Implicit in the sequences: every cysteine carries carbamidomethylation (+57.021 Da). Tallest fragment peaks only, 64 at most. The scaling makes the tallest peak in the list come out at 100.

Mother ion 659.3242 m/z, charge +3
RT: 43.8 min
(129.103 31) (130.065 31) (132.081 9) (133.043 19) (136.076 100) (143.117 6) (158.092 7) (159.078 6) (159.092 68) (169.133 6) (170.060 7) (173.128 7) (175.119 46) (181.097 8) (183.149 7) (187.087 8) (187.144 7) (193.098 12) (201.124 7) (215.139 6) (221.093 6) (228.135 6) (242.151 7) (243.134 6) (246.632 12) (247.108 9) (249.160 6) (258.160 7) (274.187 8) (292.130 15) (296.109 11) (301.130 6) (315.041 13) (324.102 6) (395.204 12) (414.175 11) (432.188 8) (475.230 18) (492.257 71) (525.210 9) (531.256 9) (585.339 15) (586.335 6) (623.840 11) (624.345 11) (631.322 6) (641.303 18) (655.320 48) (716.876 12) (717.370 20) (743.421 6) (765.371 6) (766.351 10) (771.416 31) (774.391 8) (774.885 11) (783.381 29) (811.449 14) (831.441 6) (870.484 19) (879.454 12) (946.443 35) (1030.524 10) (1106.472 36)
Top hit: KIQSGAWVCYQYPGYR, probability 99%
Chemical formula: C91H130N24O24S
Mass error: +4.9 ppm
Explained intensity: 63%
Cleavages seen: 9 of 15
Precursor neutral mass: 1974.951 Da
Residues whose order the peaks leave open: K1-A6, G14-Y15
Fragment annotation: 175.119 -> y1 | 395.204 -> y3 | 492.257 -> y4 | 246.632 -> y4(2+) | 655.320 -> y5 | 783.381 -> y6 | 946.443 -> y7 | 1106.472 -> y8 | 585.339 -> b6 | 771.416 -> b7 | 870.484 -> b8 | 1030.524 -> b9 | 158.092 -> y1-17 | 475.230 -> y4-17 | 766.351 -> y6-17 | 743.421 -> a7 | 193.098 -> int. GY-28 | 221.093 -> int. GY | 242.151 -> int. IQ | 292.130 -> int. YQ | 296.109 -> int. CY-28 | 324.102 -> int. CY | 133.043 -> imm C(cam) | 136.076 -> imm Y | 159.092 -> imm W

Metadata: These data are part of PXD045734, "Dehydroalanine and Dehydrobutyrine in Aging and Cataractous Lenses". Source species: Homo sapiens. Sample conditions: material: lens fiber cells; extract: urea-insoluble fraction; lens region: inner nucleus. Digest: trypsin. Fragmentation by HCD; spectra measured on Q Exactive.